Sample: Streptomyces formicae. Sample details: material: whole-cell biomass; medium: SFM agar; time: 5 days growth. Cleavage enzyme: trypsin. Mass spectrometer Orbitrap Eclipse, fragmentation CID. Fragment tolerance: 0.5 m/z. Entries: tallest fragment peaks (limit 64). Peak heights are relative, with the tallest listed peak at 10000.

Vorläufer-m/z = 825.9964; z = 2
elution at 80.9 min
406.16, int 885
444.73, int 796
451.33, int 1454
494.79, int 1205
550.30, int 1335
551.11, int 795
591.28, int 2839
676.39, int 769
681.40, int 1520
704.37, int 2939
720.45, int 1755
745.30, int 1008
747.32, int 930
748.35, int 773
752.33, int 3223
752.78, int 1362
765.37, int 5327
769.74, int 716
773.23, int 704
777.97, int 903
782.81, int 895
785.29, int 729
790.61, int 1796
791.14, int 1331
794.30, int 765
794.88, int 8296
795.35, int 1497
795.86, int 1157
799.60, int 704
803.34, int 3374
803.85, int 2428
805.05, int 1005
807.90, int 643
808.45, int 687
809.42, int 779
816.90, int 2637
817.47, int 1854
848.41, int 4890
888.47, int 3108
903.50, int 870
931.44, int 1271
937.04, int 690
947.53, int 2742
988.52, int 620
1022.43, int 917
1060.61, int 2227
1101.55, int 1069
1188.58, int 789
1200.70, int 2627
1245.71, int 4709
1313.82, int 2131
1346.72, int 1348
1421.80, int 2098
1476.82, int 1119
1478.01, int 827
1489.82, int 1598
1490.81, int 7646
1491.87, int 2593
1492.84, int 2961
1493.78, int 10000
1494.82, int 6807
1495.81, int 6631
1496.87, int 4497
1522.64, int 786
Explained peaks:
* 406.16 = b1
* 451.33 = y3
* 550.30 = y4
* 591.28 = b3
* 676.39 = a4
* 704.37 = b4
* 720.45 = y6
* 803.34 = b5
* 816.90 = parent-H2O^2
* 848.41 = y8
* 903.50 = a7
* 931.44 = b7
* 947.53 = y9
* 988.52 = b8
* 1060.61 = y10
* 1101.55 = b9
* 1188.58 = y11
* 1200.70 = b10
* 1245.71 = y12
* 1313.82 = b11
* 1476.82 = b12
* 1478.01 = b12+i
Matches:
* [+304.2071]-TGQLVGAGLVLYR [0.99]
Mods: a TMTpro tag on the N-terminus
Chemical formula: C69[13C]7H128N18[15N]2O20
Calculated mass: 1649.9789 Da
Mass error: -0.4 ppm
Matched intensity: 31%
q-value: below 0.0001
Protein: tRNA-dependent lipid II--amino acid ligase (KY5_4039, A0A291QC39)
Residues: 50-62
Order not fixed by the main ion series: G6-A7